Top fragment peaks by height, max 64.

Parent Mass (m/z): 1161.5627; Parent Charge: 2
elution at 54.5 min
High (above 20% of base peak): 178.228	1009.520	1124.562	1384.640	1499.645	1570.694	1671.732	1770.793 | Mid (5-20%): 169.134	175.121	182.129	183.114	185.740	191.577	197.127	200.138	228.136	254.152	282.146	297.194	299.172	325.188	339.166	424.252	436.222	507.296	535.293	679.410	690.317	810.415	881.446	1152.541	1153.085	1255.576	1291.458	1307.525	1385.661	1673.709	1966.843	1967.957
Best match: QVAGPVVTADEMDGAAMYELVR
Confidence: confident
Lower-ranked matches: nothing close
Modified residues: none
Cleavages seen: 13 of 21
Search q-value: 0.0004
Protein match: Uncharacterized protein (I4F81_012465, A0ACC3CI98)
Location: 17-38
Precursor neutral mass: 2321.111 Da
Order taken from the database: Q1-V2, G4-V6, G14-A15, M17-V21
Ion assignments:
- internal PV-CO, 169.134
- y1, 175.121
- internal PV, 197.127
- a2, 200.138
- b2, 228.136
- internal GPV, 254.152
- b3-NH3, 282.146
- b3, 299.172
- internal VAGP, 325.188
- b4-NH3, 339.166
- b5-NH3, 436.222
- b6-NH3, 535.293
- y6, 810.415
- y7, 881.446
- y9, 1009.520
- y10, 1124.562
- prec-H2O^2, 1152.541
- y11, 1255.576
- y12, 1384.640
- y13, 1499.645
- y14, 1570.694
- y15, 1671.732
- y16, 1770.793

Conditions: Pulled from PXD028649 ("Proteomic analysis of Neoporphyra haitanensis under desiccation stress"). Taxonomy: Pyropia haitanensis. Conditions of this sample: material: thalli; treatment: desiccation to 5% relative water content. The digestion used trypsin. Acquired on Orbitrap Fusion Lumos with HCD.